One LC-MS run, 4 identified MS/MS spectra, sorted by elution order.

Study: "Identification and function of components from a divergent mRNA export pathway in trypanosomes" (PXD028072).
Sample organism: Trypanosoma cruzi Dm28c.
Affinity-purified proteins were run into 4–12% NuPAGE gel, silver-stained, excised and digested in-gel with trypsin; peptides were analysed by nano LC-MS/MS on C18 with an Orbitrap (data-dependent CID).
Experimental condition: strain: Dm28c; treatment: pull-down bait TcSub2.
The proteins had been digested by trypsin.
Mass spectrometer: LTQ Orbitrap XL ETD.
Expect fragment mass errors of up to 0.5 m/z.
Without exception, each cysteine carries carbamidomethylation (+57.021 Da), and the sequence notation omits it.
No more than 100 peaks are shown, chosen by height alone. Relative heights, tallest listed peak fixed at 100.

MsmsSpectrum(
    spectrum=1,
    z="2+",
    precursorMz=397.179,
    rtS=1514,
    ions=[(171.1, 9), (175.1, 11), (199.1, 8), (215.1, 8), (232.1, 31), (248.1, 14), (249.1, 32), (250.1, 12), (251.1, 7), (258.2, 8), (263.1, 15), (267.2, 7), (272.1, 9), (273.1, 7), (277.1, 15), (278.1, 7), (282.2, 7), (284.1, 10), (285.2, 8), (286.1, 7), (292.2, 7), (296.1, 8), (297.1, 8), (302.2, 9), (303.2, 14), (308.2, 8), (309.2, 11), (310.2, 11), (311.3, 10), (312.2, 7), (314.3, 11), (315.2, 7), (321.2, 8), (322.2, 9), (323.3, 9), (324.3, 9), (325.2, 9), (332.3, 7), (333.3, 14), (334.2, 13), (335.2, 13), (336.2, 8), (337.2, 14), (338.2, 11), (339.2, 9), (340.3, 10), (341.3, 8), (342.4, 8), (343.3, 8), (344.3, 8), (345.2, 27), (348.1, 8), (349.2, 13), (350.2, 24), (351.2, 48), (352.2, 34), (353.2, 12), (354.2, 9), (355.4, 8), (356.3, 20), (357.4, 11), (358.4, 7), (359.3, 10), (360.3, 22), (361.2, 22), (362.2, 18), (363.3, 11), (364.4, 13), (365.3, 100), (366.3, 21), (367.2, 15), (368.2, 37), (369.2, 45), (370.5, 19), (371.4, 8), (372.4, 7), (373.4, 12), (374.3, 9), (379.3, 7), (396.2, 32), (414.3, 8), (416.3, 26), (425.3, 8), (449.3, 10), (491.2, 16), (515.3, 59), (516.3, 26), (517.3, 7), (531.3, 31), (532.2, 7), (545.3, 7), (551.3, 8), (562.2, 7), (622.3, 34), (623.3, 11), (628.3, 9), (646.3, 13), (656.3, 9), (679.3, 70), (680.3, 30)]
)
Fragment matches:
ion	m/z
y1	175.1
y2	232.1
y3	345.2
y4	416.3
y5	531.3
y6	646.3
b2	263.1
b5	562.2
y2-NH3	215.1
y5 iso1	532.2
Top candidate: M[Oxidation]DDALGR [90%]

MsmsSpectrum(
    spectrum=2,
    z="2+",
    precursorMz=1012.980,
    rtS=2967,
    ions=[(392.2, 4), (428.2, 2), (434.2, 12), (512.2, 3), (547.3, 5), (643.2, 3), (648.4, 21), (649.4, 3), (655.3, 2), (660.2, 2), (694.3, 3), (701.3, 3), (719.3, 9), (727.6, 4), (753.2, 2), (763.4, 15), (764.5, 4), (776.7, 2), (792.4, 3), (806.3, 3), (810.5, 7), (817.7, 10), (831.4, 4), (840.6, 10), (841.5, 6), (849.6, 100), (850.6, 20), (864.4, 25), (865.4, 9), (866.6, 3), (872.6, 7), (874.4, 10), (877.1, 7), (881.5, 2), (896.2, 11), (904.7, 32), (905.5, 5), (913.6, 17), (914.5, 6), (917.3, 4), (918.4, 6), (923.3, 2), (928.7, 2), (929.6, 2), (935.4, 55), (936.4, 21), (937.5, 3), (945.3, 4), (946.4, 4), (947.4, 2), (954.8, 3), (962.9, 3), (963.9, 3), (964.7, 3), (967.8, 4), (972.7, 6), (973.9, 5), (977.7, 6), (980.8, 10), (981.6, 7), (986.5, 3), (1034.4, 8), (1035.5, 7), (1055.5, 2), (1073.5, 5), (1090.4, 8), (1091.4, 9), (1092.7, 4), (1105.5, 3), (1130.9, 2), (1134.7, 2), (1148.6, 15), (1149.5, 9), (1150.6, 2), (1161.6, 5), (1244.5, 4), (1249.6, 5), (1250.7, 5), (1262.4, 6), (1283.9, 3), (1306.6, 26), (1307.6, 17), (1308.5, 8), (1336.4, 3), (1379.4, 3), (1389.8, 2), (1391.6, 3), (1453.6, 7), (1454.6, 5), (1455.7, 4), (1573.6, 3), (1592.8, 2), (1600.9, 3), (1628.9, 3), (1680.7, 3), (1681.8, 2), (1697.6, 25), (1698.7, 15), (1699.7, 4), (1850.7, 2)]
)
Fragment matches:
ion	m/z
y3	434.2
y4	547.3
y5	648.4
y6	763.4
y7	864.4
y8	935.4
y9	1034.4
y10	1148.6
y11	1249.6
y12	1306.6
y13	1453.6
y15	1697.6
y15 2+	849.6
y16 2+	913.6
b6	719.3
b10	1090.4
b11	1161.6
b17	1850.7
y8-NH3	918.4
y15-NH3	1680.7
y15-H2O 2+	840.6
y16-H2O 2+	904.7
b6-H2O	701.3
b10-NH3	1073.5
b12-H2O	1244.5
b15-H2O	1573.6
y5 iso1	649.4
y6 iso1	764.5
y7 iso1	865.4
y8 iso1	936.4
y9 iso1	1035.5
y10 iso1	1149.5
y11 iso1	1250.7
y12 iso1	1307.6
y13 iso1	1454.6
y15-NH3 iso1	1681.8
y15 iso1	1698.7
Top candidate: AQQPFM[Oxidation]GTNVATDTLCVR [99%]

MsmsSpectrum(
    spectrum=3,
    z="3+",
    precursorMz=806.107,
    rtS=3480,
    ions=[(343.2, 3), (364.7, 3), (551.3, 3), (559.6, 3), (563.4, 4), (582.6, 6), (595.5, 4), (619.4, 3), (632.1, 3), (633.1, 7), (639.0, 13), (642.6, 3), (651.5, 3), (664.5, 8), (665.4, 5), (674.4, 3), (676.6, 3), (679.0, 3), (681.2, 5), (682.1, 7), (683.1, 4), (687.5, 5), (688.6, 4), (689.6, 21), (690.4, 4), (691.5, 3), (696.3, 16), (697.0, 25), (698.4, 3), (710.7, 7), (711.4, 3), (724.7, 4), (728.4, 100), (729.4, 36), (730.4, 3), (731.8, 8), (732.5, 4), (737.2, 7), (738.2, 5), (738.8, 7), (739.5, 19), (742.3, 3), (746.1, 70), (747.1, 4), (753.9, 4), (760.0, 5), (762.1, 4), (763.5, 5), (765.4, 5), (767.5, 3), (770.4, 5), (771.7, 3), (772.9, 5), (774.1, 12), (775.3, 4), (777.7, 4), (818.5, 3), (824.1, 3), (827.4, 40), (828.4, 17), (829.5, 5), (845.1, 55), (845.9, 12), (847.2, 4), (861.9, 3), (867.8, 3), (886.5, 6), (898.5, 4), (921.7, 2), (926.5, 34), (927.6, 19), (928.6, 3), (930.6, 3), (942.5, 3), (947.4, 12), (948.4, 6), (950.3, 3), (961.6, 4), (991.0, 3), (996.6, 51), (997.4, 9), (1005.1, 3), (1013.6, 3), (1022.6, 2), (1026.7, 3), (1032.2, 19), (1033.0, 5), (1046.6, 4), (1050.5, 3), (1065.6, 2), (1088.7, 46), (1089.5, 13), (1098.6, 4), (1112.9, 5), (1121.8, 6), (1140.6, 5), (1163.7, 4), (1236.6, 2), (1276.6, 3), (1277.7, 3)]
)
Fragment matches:
ion	m/z
y6	728.4
y7	827.4
y8	926.5
y10	1140.6
b9	1050.5
b10	1163.7
b11	1276.6
b11 2+	639.0
b12 2+	696.3
b13 2+	746.1
b15 2+	845.1
y13-H2O 2+	739.5
y6 iso1	729.4
y7 iso1	828.4
b11 iso1	1277.7
Top candidate: AYSQLTKEELLDVVVPNQTLR [99%]

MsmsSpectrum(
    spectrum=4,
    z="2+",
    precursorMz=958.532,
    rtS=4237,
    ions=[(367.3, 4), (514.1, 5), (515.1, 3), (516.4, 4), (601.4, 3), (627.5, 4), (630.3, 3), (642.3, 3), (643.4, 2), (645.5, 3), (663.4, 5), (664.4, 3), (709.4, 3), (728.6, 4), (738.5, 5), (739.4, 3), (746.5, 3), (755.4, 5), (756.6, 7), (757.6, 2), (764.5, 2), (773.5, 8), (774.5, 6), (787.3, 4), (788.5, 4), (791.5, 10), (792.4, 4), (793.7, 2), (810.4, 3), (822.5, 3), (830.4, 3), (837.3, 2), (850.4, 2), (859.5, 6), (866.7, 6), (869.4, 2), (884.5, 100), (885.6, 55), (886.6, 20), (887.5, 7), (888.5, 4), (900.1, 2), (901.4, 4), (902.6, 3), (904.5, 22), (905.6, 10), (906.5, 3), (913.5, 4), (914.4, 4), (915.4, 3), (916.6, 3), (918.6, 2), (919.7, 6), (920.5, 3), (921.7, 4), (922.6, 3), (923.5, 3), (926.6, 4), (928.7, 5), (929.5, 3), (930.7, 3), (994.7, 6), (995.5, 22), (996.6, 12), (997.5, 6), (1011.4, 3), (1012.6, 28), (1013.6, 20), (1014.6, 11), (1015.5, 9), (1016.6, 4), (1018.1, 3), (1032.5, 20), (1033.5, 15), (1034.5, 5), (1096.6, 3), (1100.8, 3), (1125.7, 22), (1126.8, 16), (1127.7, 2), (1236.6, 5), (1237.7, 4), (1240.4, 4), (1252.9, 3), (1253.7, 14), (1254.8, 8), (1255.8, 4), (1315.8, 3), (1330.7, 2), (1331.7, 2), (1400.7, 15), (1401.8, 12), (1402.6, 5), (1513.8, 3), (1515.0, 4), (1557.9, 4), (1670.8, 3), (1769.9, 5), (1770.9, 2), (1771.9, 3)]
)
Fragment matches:
ion	m/z
y5	601.4
y8	884.5
y9	1012.6
y10	1125.7
y11	1253.7
y12	1400.7
y13	1513.8
b5	516.4
b6	663.4
b7	791.5
b8	904.5
b9	1032.5
b14	1557.9
b15	1670.8
b16	1769.9
y9-NH3	995.5
b7-H2O	773.5
b7 iso1	792.4
y8 iso1	885.6
b8 iso1	905.6
y9-NH3 iso1	996.6
y9 iso1	1013.6
b9 iso1	1033.5
y10 iso1	1126.8
y11 iso1	1254.8
y12 iso1	1401.8
b16 iso1	1770.9
Top candidate: MSALLFQLQPGEELLVK [99%]